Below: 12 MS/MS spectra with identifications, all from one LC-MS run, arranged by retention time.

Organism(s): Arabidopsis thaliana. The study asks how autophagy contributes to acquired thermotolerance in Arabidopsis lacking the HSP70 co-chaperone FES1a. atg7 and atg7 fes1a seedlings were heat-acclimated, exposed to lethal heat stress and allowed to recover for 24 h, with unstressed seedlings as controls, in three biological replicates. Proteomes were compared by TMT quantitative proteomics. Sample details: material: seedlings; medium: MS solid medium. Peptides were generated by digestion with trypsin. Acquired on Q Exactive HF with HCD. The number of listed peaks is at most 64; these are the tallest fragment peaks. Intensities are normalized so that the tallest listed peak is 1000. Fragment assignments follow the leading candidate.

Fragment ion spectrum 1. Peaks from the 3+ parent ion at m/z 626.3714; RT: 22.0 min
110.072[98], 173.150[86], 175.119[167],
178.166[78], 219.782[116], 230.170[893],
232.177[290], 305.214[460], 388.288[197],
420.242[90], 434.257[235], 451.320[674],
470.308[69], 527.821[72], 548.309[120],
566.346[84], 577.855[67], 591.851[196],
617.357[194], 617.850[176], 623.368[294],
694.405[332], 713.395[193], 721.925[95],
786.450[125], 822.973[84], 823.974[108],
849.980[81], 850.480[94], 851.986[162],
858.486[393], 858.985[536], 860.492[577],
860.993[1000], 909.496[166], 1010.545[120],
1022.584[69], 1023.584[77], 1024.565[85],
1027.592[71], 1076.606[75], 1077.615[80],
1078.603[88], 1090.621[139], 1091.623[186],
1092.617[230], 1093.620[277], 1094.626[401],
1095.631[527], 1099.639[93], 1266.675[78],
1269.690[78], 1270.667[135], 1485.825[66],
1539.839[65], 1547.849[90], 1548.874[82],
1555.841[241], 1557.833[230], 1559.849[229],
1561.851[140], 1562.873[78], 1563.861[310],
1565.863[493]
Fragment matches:
451.32,y1
566.35,y2
623.37,y3
694.41,y4
909.50,y6
1010.55,y7
721.93,y8++
434.26,b1
527.82,b4++
591.85,b5++
713.40,b8++
305.21,whole tag
Candidates, best first:
* (+304.21)-EK(+304.21)TSQAGDK(+304.21) selected as M+1 (confident, 99%)

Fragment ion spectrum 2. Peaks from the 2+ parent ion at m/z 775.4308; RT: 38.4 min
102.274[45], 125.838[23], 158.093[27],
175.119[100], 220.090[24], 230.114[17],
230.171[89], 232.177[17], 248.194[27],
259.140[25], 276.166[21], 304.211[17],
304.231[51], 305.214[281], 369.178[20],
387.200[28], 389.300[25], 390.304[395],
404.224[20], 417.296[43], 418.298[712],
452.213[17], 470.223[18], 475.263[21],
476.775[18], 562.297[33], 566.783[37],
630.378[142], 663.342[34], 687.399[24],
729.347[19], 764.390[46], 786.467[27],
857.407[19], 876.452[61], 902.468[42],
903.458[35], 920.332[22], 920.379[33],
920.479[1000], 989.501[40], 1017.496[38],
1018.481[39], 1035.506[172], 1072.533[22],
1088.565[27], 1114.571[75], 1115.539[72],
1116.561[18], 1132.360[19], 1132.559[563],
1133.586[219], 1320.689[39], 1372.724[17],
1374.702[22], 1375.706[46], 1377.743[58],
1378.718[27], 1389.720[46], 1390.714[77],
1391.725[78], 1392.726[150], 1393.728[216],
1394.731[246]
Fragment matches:
175.12,y1
276.17,y2
404.22,y3
475.26,y4
562.30,y5
663.34,y6
764.39,y7
920.48,y9
1035.51,y10
1132.56,y11
566.78,y11++
418.30,b1
630.38,b3
687.40,b4
786.47,b5
158.09,y1-NH3
259.14,y2-NH3
387.20,y3-NH3
902.47,y9-H2O
903.46,y9-NH3
1017.50,y10-H2O
1018.48,y10-NH3
1115.54,y11-NH3
390.30,a1
230.11,int(QT)
369.18,int(PN(+0.98)GV)
470.22,int(PN(+0.98)GVT)
305.21,whole tag
Candidates, best first:
* (+304.21)-LPN(+0.98)GVTTSAQTR (confident, 99%)

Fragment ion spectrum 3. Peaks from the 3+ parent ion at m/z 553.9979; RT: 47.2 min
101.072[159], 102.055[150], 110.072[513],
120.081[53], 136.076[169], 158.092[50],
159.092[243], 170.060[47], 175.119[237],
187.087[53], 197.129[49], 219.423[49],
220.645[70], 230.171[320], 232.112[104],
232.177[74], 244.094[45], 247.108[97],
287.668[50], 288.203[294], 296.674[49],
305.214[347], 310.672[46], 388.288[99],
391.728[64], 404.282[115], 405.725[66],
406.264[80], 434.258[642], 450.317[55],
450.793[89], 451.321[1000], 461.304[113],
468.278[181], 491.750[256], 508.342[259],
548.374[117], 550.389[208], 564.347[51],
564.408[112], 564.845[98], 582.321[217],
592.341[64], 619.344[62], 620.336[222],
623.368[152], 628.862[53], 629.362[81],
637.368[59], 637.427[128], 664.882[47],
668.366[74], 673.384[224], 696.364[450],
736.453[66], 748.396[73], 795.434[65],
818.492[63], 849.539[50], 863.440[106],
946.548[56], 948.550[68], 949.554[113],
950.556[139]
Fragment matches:
451.32,y1
564.41,y2
849.54,y5
404.28,b1
461.30,b2
673.38,b4
405.73,b5++
491.75,b7++
619.34,y9-H2O++
110.07,imm. H
305.21,whole tag
Candidates, best first:
* (+304.21)-VGPDHGDLLK(+304.21) selected as M+1 (confident, 99%)

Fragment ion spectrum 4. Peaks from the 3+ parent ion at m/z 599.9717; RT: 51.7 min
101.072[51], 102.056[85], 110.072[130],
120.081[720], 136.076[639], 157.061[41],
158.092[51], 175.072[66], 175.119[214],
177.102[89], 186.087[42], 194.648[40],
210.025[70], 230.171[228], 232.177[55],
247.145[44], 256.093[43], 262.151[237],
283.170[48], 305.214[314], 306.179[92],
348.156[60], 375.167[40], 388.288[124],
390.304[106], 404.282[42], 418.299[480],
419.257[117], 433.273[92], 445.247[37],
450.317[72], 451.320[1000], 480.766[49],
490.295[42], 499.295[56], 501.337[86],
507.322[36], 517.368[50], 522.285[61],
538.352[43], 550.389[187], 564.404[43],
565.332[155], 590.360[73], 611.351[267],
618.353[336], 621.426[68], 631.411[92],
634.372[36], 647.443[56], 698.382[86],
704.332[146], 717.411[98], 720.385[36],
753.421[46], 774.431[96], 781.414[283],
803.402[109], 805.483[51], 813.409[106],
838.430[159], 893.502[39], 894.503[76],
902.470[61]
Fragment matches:
451.32,y1
611.35,y2
306.18,y2++
698.38,y3
813.41,y4
418.30,b1
565.33,b2
781.41,b4
838.43,b5
501.34,b2-CH4SO
717.41,b4-CH4SO
774.43,b5-CH4SO
390.30,a1
120.08,imm. F
305.21,whole tag
Candidates, best first:
* (+304.21)-LM(+15.99)TDGFN(+0.98)SC(+57.02)K(+304.21) (fairly confident, 90%)

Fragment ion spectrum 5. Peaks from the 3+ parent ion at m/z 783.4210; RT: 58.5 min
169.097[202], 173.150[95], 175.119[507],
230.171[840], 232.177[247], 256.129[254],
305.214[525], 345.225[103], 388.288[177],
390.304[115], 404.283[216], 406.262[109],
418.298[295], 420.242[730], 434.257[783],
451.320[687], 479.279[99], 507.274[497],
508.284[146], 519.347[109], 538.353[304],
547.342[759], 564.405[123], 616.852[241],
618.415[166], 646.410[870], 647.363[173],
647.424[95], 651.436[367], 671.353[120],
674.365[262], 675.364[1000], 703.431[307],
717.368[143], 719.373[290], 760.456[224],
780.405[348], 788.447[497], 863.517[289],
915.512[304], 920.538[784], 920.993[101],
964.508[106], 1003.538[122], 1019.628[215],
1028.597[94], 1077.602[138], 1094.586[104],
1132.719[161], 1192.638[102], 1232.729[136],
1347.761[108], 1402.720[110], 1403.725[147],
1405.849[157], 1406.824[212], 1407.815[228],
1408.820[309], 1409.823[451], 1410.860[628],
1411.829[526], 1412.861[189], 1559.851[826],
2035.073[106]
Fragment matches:
175.12,y1
508.28,y4
671.35,y5
616.85,y7++
674.37,y8++
780.41,y10++
920.99,y13++
964.51,y14++
420.24,b1
507.27,b2
675.36,b4
788.45,b5
479.28,a2
760.46,a5
256.13,int(SPA)
305.21,whole tag
Candidates, best first:
* (+304.21)-DSPAIPDDEK(+304.21)YSFVR selected as M+1 (confident, 99%)

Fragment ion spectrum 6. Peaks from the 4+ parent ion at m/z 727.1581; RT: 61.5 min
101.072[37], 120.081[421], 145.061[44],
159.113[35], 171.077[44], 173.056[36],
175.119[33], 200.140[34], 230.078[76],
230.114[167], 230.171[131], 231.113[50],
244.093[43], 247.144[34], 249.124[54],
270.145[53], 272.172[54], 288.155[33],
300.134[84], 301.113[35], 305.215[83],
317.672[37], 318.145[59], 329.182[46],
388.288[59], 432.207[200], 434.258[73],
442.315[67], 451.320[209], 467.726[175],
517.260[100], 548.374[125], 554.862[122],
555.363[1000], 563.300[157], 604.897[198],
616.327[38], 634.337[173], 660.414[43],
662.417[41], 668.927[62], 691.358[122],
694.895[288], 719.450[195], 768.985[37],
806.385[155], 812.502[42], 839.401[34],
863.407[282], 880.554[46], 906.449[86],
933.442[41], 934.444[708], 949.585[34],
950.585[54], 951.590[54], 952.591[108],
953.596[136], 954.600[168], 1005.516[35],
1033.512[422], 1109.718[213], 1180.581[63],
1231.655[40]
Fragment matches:
451.32,y1
442.32,y2++
1109.72,y4
555.36,y4++
604.90,y5++
668.93,y6++
719.45,y7++
768.99,y8++
812.50,y9++
434.26,b1
563.30,b2
634.34,b3
691.36,b4
806.39,b5
863.41,b6
934.44,b7
1033.51,b8
1180.58,b9
660.41,y6-NH3++
616.33,b3-H2O
906.45,a7
1005.52,a8
145.06,int(GN(+0.98)-CO)
173.06,int(GN(+0.98))
230.08,int(GN(+0.98)G)
230.11,int(TQ)
231.11,int(FT-H2O)
244.09,int(AGN(+0.98))
247.14,int(VF)
249.12,int(FT)
270.15,int(TSV-H2O)
288.16,int(TSV)
301.11,int(AGN(+0.98)G)
329.18,int(VTQ)
101.07,imm. Q
120.08,imm. F
305.22,whole tag
Candidates, best first:
* (+304.21)-EEAGN(+0.98)GAVFTSVTQVPEK(+304.21)K(+304.21) selected as M+1 (fairly confident, 90%)

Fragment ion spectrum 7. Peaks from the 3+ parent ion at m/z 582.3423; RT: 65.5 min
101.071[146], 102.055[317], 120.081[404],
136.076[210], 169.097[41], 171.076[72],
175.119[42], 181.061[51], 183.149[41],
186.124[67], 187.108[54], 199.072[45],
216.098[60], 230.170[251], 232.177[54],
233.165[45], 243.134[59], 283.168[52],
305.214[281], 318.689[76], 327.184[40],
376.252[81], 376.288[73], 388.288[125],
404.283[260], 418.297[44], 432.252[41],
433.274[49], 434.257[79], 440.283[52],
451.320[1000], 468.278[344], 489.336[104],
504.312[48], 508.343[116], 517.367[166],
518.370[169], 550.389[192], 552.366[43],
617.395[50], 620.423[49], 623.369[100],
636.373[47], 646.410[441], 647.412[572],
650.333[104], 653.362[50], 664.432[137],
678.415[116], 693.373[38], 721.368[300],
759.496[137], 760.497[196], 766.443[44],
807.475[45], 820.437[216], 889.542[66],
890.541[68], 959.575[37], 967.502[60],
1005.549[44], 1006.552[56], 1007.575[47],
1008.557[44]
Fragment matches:
451.32,y1
550.39,y2
664.43,y3
434.26,b1
650.33,b3
721.37,b4
820.44,b5
967.50,b6
693.37,a4
102.06,imm. E
120.08,imm. F
305.21,whole tag
Candidates, best first:
* (+304.21)-ESEAVFINVK(+304.21) selected as M+1 (confident, 99%)

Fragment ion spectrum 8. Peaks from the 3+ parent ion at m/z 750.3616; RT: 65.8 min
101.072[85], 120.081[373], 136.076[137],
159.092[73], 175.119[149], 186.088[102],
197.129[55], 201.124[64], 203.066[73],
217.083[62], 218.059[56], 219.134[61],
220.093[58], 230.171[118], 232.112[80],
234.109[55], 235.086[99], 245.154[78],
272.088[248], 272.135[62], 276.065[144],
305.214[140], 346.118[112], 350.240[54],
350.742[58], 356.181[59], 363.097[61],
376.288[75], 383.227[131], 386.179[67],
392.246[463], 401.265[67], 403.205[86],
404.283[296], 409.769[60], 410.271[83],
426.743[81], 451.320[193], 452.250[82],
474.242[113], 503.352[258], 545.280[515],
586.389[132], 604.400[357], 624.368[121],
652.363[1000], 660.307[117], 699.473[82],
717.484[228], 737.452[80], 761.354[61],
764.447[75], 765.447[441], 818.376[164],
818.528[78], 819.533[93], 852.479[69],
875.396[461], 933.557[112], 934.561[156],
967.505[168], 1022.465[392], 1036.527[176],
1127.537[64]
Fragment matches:
175.12,y1
403.21,y3
474.24,y4
545.28,y5
660.31,y6
761.35,y7
818.38,y8
875.40,y9
1022.47,y10
392.25,b1
652.36,b3
765.45,b4
852.48,b5
967.51,b6
1127.54,b7
272.14,y2-NH3
386.18,y3-NH3
624.37,a3
737.45,a4
186.09,int(AN)
201.12,int(LS)
203.07,int(SD)
217.08,int(TD)
276.07,int(DC(+57.02))
363.10,int(SDC(+57.02))
120.08,imm. F
136.08,imm. Y
305.21,whole tag
Candidates, best first:
* (+304.21)-SPYLSDC(+57.02)VFGGTDAANNR selected as M+1 (confident, 99%)

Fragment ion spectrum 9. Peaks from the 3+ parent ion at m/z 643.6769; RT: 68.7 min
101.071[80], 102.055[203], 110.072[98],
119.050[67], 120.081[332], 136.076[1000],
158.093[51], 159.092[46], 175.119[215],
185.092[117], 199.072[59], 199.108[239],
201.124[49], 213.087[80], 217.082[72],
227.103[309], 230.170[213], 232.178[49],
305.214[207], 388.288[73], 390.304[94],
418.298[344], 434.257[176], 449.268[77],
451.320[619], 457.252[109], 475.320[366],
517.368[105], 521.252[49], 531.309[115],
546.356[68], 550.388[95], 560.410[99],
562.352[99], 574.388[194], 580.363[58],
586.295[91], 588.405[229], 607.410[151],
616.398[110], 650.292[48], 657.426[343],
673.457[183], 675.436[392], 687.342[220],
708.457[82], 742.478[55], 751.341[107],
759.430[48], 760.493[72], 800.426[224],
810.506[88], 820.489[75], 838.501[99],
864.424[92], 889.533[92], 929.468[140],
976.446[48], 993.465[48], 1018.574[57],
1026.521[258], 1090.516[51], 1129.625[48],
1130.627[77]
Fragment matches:
175.12,y1
521.25,y4
650.29,y5
751.34,y6
864.42,y7
993.47,y8
1090.52,y9
418.30,b1
475.32,b2
588.41,b3
675.44,b4
838.50,b5
158.09,y1-NH3
457.25,y4-CH4SO
586.30,y5-CH4SO
687.34,y6-CH4SO
800.43,y7-CH4SO
929.47,y8-CH4SO
976.45,y8-NH3
1026.52,y9-CH4SO
657.43,b4-H2O
820.49,b5-H2O
390.30,a1
560.41,a3
810.51,a5
101.07,imm. Q
102.06,imm. E
136.08,imm. Y
305.21,whole tag
Candidates, best first:
* (+304.21)-LGISYPELTEM(+15.99)QAR selected as M+1 (confident, 99%)

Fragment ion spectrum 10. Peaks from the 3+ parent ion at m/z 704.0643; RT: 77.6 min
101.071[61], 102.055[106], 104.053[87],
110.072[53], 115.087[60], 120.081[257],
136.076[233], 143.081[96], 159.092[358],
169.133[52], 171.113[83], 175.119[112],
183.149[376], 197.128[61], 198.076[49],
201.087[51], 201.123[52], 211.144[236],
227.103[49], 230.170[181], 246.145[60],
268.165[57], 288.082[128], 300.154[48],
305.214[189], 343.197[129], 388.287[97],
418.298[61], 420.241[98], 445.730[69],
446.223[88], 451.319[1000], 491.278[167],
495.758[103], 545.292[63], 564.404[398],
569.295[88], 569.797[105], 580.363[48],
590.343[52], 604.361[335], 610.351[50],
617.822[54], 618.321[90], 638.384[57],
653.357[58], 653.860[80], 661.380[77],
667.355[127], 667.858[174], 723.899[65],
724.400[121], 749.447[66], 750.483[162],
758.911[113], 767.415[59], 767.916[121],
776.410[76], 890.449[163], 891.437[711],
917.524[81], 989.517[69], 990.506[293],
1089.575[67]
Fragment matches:
451.32,y1
564.40,y2
750.48,y3
420.24,b1
491.28,b2
604.36,b3
661.38,b4
776.41,b5
891.44,b6
990.51,b7
1089.58,b8
115.09,int(AA-CO)
143.08,int(AA)
171.11,int(LG)
201.09,int(AE)
288.08,int(GN(+0.98)D)
102.06,imm. E
159.09,imm. W
305.21,whole tag
Candidates, best first:
* (+304.21)-DALGN(+0.98)DVVAAEWLK(+304.21) (confident, 99%)

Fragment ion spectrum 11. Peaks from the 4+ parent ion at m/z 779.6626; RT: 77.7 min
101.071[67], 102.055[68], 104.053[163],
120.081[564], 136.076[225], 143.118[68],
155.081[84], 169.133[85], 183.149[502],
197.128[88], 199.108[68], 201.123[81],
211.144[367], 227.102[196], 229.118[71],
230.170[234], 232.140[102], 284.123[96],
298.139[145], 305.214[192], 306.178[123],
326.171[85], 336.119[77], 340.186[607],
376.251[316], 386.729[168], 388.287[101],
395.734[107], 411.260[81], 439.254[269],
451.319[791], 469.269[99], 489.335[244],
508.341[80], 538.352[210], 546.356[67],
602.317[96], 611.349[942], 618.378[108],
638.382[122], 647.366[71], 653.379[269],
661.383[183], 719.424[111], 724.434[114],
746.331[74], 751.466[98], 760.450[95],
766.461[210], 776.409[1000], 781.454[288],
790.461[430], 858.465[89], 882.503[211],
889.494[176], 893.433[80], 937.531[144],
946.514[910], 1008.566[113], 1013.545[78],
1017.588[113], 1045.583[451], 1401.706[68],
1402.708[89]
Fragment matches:
451.32,y1
611.35,y2
306.18,y2++
724.43,y3
781.45,y4
882.50,y5
1013.55,y6
376.25,b1
489.34,b2
546.36,b3
661.38,b4
776.41,b5
889.49,b6
946.51,b7
1045.58,b8
1017.59,a8
155.08,int(GP)
169.13,int(VP-CO)
183.15,int(PI-CO)
197.13,int(VP)
199.11,int(PE-CO)
201.12,int(DI-CO)
211.14,int(PI)
227.10,int(PE)
229.12,int(DI)
284.12,int(GPE)
298.14,int(PEA)
340.19,int(PIE)
439.25,int(VPIE)
602.32,int(PIEVY)
102.06,imm. E
104.05,imm. M
136.08,imm. Y
305.21,whole tag
Candidates, best first:
* (+304.21)-ALGDDIGVPIEVYGPEATMTGIC(+57.02)K(+304.21) selected as M+1 (confident, 99%)

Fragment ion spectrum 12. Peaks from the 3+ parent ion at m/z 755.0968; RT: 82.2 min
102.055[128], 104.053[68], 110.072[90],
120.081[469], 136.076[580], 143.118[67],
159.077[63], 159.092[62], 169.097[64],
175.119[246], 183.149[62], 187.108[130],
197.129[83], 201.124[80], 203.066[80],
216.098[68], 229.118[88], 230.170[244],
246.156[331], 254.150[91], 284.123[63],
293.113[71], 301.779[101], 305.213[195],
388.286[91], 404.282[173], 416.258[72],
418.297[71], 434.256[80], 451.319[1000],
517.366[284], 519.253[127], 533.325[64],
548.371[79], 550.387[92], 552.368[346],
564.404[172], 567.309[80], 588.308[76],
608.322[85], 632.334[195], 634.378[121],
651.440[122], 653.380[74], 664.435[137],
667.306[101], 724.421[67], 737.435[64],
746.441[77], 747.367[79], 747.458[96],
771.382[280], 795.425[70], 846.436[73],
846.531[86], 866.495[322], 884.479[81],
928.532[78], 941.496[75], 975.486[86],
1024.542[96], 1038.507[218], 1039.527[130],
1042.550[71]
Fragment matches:
451.32,y1
552.37,y2
651.44,y3
746.44,y11++
434.26,b1
608.32,b3
771.38,b4
884.48,b5
941.50,b6
1042.55,b7
737.44,y11-H2O++
1024.54,b7-H2O
102.06,imm. E
136.08,imm. Y
305.21,whole tag
Candidates, best first:
* (+304.21)-ESSYIGTLIDDLVTK(+304.21) selected as M+1 (confident, 99%)